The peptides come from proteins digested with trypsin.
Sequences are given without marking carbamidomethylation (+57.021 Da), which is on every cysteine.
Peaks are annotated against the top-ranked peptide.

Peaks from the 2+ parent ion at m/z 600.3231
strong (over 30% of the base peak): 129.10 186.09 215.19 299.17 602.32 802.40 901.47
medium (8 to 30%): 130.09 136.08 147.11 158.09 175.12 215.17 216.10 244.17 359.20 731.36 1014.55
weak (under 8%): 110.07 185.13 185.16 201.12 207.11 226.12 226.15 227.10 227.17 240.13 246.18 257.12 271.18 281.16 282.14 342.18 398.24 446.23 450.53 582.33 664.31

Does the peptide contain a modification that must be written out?
No modifications to list.

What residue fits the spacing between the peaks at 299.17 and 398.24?
A residue mass of 99.07, that of valine (V), matches the observed gap of 99.07.

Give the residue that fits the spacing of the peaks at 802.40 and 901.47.
Gap: 99.07 | Match: valine (V) | Residue mass: 99.07

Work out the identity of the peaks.
175.12 (y1), 359.20 (y3), 446.23 (y4), 602.32 (y6), 731.36 (y7), 802.40 (y8), 901.47 (y9), 1014.55 (y10), 186.09 (b2), 299.17 (b3), 398.24 (b4), 342.18 (y3-NH3), 281.16 (b3-H2O), 282.14 (b3-NH3), 158.09 (a2), 271.18 (a3), 185.13 (internal AL)

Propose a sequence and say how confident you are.
NALVAEGVSPSR - confident, 99%

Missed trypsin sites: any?
No site was missed.

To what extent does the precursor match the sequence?
That is an error of +0.9 ppm, since the calculated m/z is 600.3226.

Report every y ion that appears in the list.
y1, y3, y4, y6, y7, y8, y9 and y10.